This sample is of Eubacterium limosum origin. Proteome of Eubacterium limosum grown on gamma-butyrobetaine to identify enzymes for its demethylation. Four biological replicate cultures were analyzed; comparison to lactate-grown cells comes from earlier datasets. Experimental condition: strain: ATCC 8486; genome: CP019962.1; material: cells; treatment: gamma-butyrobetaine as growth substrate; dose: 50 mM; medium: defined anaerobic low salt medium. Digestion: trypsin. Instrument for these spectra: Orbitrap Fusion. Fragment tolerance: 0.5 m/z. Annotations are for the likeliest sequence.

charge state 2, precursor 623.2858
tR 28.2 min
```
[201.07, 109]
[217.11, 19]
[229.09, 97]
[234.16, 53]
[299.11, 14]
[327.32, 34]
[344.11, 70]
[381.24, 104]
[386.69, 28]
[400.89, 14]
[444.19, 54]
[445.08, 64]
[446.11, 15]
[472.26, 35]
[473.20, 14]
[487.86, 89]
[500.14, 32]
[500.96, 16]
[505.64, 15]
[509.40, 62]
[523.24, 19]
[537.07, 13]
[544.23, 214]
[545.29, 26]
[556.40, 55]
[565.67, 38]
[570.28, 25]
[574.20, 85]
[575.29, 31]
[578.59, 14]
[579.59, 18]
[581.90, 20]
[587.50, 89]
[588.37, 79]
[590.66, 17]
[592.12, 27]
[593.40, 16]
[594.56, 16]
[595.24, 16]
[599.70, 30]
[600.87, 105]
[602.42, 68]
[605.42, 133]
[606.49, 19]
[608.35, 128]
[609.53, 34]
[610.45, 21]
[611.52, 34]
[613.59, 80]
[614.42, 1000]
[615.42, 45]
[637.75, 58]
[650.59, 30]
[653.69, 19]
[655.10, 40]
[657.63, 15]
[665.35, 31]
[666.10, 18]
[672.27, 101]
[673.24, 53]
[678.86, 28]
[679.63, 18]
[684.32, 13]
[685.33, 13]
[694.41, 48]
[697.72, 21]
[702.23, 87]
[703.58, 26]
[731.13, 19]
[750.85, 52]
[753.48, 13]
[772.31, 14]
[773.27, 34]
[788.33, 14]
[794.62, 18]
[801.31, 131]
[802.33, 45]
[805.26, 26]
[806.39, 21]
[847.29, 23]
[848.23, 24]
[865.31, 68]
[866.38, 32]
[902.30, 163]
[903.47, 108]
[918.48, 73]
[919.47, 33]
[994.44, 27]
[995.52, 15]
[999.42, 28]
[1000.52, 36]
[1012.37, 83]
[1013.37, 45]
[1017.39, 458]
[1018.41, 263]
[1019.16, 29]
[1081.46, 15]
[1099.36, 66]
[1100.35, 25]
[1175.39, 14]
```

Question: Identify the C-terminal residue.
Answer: That is lysine (K).

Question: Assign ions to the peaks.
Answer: y(2)+ = 234.16 | y(3)+ = 381.24 | y(4)+ = 544.23 | y(5)+ = 672.27 | y(6)+ = 801.31 | y(7)+ = 902.30 | y(8)+ = 1017.39 | b(2)+ = 229.09 | b(3)+ = 344.11 | b(4)+ = 445.08 | b(5)+ = 574.20 | b(6)+ = 702.23 | b(7)+ = 865.31 | b(8)+ = 1012.37 | b(9)+ = 1099.36 | y(8)-H2O+ = 999.42 | b(7)-H2O+ = 847.29 | b(7)-NH3+ = 848.23 | b(8)-H2O+ = 994.44 | a(2)+ = 201.07 | parent-H2O++ = 614.42 | b(4)+ iso1 = 446.11 | y(4)+ iso1 = 545.29 | b(5)+ iso1 = 575.29 | y(5)+ iso1 = 673.24 | y(6)+ iso1 = 802.33 | b(7)+ iso1 = 866.38 | y(7)+ iso1 = 903.47 | b(8)-H2O+ iso1 = 995.52 | b(8)+ iso1 = 1013.37 | y(8)+ iso1 = 1018.41 | b(9)+ iso1 = 1100.35

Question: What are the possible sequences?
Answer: DLDTEQYFSK
Est. probability: 99%

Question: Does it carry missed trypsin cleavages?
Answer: No, none.

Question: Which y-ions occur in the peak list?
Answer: y2, y3, y4, y5, y6, y7 and y8.